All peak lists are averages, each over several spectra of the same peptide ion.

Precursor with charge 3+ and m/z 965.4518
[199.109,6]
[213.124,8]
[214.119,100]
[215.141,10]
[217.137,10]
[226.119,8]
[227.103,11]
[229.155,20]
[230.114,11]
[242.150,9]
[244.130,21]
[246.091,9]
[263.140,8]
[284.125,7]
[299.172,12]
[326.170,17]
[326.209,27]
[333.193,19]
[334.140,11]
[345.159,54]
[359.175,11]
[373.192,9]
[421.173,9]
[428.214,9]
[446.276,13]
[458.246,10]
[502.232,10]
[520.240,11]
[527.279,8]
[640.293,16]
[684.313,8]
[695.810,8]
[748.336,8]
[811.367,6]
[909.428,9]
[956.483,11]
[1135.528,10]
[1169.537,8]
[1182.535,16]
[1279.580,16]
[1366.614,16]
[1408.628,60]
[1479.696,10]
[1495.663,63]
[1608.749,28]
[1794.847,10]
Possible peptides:
1. VNMLQYSTYSVISPEGC[Glutathione]ASILWK (0.90)
Modifications: glutathionylation on C17; Molecular formula: C127H196N30O41S3; Calculated monoisotopic mass: 2893.3336 Da; Explained intensity: 60%; Bonds covered: 10 of 22; Organism: Escherichia coli; Order not shown by the fragments: V1-N2, Q5-Y9, S10-V11, P14-E15, G16-I20, W22-K23
Annotated peaks: 333.193 y2, 446.276 y3, 1182.535 y8, 1408.628 y10, 1495.663 y11, 748.336 y11++, 1608.749 y12, 1794.847 y14, 214.119 b2, 345.159 b3, 458.246 b4, 695.810 y10-H2O++, 1169.537 b10-H2O, 199.109 int. PE-CO, 227.103 int. PE, 242.150 int. LQ, 246.091 int. NM, 284.125 int. PEG, 359.175 int. NML, 373.192 int. MLQ

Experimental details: Organism of origin: Escherichia coli. Spectra were acquired by HCD fragmentation.